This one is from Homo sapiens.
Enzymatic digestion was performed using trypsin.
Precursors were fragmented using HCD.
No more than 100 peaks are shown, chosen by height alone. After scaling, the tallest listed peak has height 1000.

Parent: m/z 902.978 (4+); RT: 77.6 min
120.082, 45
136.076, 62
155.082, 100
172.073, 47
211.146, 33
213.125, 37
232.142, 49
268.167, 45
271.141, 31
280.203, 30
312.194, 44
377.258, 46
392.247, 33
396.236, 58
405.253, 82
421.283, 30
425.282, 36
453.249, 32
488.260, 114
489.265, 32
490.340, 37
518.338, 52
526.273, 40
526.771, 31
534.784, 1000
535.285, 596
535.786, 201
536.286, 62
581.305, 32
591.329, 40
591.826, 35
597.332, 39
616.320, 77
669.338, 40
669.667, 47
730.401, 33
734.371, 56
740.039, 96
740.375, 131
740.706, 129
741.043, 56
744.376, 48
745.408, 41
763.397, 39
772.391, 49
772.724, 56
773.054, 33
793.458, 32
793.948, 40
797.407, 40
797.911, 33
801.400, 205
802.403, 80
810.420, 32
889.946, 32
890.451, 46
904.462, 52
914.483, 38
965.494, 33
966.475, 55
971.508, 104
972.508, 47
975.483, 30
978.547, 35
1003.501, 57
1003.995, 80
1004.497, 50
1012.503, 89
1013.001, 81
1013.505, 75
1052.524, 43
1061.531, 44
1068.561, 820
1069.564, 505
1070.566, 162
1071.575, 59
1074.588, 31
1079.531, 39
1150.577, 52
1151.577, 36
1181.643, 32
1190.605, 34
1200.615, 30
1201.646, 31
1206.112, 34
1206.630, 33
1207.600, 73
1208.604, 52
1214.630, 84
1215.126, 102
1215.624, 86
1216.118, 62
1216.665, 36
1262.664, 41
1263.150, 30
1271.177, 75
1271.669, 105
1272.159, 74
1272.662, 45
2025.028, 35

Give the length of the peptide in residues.
36 residues long.

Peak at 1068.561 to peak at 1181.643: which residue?
Measured gap 113.082 versus residue mass 113.084: a match to leucine or isoleucine (L/I).

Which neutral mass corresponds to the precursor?
3607.883 Da, i.e. (m/z − 1.00728) × 4.

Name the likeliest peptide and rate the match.
TPLLGDGPRAPFNQEGQSTGPPPLIPGLGQQGAQGR (near certain, 99%)

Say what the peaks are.
y2 at 232.142 | y5 at 488.260 | y6 at 616.320 | y7 at 744.376 | y8 at 801.400 | y9 at 914.483 | y10 at 971.508 | y11 at 1068.561 | y11²⁺ at 534.784 | y12 at 1181.643 | y12²⁺ at 591.329 | y16²⁺ at 793.458 | b3 at 312.194 | b4 at 425.282 | b6 at 597.332 | b10 at 978.547 | b15²⁺ at 797.407 | b17²⁺ at 889.946 | b20²⁺ at 1012.503 | b24²⁺ at 1214.630 | b25²⁺ at 1271.177 | y11-NH3²⁺ at 526.273 | b20-H2O²⁺ at 1003.501 | b20-NH3²⁺ at 1003.995 | b21-NH3²⁺ at 1052.524 | b25-NH3²⁺ at 1262.664 | int(GP) at 155.082 | int(PL) at 211.146 | int(IPG) at 268.167 | int(PPPL) at 405.253 | int(PPLI) at 421.283 | int(PGLGQ) at 453.249 | int(PPPLI) at 518.338 | int(PGLGQQ) at 581.305 | Imm-F at 120.082 | y5 13C at 489.265 | y11-NH3²⁺ 13C at 526.771 | y11²⁺ 13C at 535.285 | y11²⁺ 13C2 at 535.786 | y11²⁺ 13C3 at 536.286 | y12²⁺ 13C at 591.826 | b15²⁺ 13C at 797.911 | y8 13C at 802.403 | b17²⁺ 13C at 890.451 | y10 13C at 972.508 | b20-NH3²⁺ 13C at 1004.497 | b20²⁺ 13C at 1013.001 | b20²⁺ 13C2 at 1013.505 | y11 13C at 1069.564 | y11 13C2 at 1070.566 | y11 13C3 at 1071.575 | b24²⁺ 13C at 1215.126 | b24²⁺ 13C2 at 1215.624 | b24²⁺ 13C3 at 1216.118 | b25²⁺ 13C at 1271.669 | b25²⁺ 13C2 at 1272.159 | b25²⁺ 13C3 at 1272.662

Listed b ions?
b3, b4, b6, b10, b15, b17, b20, b24 and b25.

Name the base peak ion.
The identity of the m/z 534.784 peak is y11²⁺: the last 11 residues (PGLGQQGAQGR), charge 2+.

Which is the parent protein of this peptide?
pre-mRNA 3' end processing protein WDR33 (WDR33, Q9C0J8), residues 907 to 942.

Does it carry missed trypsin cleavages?
The missed-cleavage count is 1, with no cut after R9.